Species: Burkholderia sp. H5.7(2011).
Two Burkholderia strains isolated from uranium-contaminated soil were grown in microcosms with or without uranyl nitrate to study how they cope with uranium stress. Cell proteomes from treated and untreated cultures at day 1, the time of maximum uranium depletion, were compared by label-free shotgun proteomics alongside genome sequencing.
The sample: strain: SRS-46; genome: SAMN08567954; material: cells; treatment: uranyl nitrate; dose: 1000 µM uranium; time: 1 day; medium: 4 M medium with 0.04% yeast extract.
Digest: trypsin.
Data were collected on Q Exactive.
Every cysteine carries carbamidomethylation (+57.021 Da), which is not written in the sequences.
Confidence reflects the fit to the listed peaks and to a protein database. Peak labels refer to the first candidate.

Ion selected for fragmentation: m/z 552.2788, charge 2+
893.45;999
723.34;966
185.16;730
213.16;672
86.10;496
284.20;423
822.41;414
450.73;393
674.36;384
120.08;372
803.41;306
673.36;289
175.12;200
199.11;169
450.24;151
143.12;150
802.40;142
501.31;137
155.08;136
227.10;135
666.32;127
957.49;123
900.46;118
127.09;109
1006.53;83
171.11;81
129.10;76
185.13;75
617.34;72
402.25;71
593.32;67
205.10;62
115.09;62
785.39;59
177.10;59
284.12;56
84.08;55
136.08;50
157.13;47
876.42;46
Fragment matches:
175.12,y1 +R
402.25,y3 +LN
501.31,y4 +V
673.36,y6 +GD
802.40,y7 +E
450.24,y8++ +P
205.10,b2 +FG
177.10,a2
284.12,GPE internal
86.10,immonium L/I
120.08,immonium F
Putative peptide: FGPEGDVLNR
Match confidence: confident
Calculated mass: 1102.5407 Da
Precursor error: +2.1 ppm
Explained intensity: 22%
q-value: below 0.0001
Observed mass: 1102.543 Da